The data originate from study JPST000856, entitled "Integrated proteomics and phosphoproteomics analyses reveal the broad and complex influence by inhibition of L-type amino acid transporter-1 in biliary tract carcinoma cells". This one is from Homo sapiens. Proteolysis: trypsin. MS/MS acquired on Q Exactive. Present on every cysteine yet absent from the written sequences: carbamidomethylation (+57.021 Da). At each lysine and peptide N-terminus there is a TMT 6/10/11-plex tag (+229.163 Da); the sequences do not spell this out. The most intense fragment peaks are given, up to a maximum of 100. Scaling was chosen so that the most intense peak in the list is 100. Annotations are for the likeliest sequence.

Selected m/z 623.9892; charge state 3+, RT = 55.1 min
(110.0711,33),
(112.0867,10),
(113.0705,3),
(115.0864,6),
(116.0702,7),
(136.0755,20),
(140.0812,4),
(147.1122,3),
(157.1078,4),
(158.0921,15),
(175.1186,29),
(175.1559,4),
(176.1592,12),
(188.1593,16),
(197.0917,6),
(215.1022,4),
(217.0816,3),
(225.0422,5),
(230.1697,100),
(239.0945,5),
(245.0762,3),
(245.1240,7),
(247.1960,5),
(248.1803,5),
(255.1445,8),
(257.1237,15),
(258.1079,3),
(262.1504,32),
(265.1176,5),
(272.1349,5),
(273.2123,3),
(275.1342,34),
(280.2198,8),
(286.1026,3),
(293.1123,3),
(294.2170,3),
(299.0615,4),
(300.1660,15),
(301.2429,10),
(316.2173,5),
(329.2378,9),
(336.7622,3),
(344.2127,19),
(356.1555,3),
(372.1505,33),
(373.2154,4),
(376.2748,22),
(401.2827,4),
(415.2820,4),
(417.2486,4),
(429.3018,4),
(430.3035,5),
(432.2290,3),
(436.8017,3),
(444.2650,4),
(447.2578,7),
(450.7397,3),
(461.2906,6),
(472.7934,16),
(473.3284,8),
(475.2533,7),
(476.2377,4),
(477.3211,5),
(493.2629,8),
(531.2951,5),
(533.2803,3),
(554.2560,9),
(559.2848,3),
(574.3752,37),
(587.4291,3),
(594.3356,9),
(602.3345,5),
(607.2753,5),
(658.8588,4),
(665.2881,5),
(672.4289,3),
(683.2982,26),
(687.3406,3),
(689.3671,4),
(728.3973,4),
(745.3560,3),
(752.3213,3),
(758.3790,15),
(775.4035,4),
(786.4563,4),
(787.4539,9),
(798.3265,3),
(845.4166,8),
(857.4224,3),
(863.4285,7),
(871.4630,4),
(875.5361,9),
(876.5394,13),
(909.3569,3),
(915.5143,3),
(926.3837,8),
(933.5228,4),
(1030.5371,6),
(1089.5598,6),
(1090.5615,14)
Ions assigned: 112.0867 [immonium R-NH3], 136.0755 [immonium Y], 157.1078 [y1-H2O], 158.0921 [y1-NH3], 175.1186 [y1], 230.1697 [intact tag], 245.1240 [y2-NH3], 262.1504 [y2], 294.2170 [b1²⁺], 415.2820 [b3²⁺], 472.7934 [b4²⁺], 554.2560 [y4], 587.4291 [b1], 594.3356 [b6²⁺], 658.8588 [b7²⁺], 665.2881 [y5-H2O], 683.2982 [y5], 798.3265 [y6], 909.3569 [y7-NH3], 926.3837 [y7]
Call: KLEDQN[Deamidated]EYESR (99%)
Intensity explained: 34%
Cleavages seen: 8 of 10
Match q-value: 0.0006
Order not shown by the fragments: L2-E3, Y8-E9